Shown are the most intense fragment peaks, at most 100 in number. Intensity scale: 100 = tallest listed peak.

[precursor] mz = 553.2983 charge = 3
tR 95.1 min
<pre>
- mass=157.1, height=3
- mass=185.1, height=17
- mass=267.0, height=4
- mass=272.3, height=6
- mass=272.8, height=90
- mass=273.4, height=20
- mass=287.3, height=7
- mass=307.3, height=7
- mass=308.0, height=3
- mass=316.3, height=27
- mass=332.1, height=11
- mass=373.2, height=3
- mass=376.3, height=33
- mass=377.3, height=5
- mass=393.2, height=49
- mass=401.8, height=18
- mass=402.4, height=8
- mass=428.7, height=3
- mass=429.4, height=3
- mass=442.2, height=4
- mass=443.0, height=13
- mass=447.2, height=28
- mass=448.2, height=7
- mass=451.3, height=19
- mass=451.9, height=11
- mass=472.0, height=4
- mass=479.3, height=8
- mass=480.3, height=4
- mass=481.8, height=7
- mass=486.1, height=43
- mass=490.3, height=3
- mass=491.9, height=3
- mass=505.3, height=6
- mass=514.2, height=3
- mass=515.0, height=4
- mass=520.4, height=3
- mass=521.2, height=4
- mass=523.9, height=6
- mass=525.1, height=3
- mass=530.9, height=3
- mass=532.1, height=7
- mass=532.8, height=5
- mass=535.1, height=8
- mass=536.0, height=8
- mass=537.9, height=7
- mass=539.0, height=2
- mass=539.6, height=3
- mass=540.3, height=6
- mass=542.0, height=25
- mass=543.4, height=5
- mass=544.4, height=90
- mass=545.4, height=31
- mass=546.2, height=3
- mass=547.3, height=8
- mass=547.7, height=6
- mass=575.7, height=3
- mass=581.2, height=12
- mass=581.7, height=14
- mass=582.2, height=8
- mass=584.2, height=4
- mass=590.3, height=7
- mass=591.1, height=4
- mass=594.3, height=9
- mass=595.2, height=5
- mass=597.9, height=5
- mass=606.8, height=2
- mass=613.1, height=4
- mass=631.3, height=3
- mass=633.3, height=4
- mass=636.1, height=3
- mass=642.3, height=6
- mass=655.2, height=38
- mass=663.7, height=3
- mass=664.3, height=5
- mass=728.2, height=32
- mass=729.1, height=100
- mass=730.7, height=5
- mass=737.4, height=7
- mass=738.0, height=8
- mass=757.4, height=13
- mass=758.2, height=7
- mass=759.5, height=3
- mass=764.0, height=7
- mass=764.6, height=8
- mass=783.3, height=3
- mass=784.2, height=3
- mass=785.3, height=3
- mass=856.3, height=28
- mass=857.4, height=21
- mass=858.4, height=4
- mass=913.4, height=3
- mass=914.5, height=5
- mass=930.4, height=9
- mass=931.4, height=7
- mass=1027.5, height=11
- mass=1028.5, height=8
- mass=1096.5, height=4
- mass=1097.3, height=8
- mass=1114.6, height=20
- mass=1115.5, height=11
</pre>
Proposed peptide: LAFFDYVGNSPAK[+229.1629]
Assignment confidence: 0.99
Not ruled out: none
Modified residues: a TMT 6/10/11-plex tag on K13
Elemental formula: C76[13C]4H117N16[15N]O21
Cleavages seen: 11 of 12
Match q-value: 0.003
Residues the ladder does not order: L1-A2
Ion assignments:
544.4	y3
272.8	y3++
376.3	y1
545.4	y3 iso1
447.2	y2
856.3	b7
316.3	y4++
1114.6	b10
451.3	y7++ or a4
401.8	y6++
185.1	b2
757.4	b6
1027.5	b9
1115.5	b10 iso1
332.1	b3
594.3	b5
1028.5	b9 iso1
479.3	b4
590.3	y9++
737.4	y11++
758.2	b6 iso1
377.3	y1 iso1
1096.5	b10-H2O
913.4	b8
157.1	a2

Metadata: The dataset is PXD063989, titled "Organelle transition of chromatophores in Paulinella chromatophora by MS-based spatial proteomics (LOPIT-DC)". Sample from Paulinella chromatophora. Experimental condition: material: cells; channels: 10 differential centrifugation fractions plus whole cell lysate. Enzyme: trypsin. Data were collected with CID fragmentation on Orbitrap Fusion Lumos. Low-resolution MS/MS; allow 0.5 m/z on fragment masses.